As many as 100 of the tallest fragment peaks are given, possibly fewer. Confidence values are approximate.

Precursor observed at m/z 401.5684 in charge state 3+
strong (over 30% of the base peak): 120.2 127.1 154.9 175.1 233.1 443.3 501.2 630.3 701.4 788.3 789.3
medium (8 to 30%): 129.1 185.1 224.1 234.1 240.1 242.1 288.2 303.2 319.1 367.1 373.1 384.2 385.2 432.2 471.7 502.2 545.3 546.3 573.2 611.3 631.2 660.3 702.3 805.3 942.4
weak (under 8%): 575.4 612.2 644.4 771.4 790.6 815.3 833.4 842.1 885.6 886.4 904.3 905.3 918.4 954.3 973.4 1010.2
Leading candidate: FIGPSAEVVRK
Conf.: 99%
Alternatives: none found
Modified residues: none; Molecular formula: C55H91N15O15; Precursor mass error: +1.2 ppm; Backbone bonds with an ion: 7 of 10; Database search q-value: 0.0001; Stretches of unproven order: F1-I2, R10-K11
Peak labels: 303.2 y2; 501.2 y4; 630.3 y5; 701.4 y6; 788.3 y7; 885.6 y8; 443.3 y8++; 942.4 y9; 471.7 y9++; 573.2 b6; 129.1 y1-H2O; 384.2 y3-H2O; 385.2 y3-NH3; 771.4 y7-NH3; 233.1 a2; 120.2 Imm-F; 631.2 y5 13C; 789.3 y7 13C

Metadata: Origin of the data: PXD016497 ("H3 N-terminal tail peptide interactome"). Derived from Xenopus laevis. The enzyme used for digestion was trypsin. The mass spectrometer used was Orbitrap Fusion, with HCD as the fragmentation method. Fragments were measured at unit resolution, so match them within 0.5 m/z.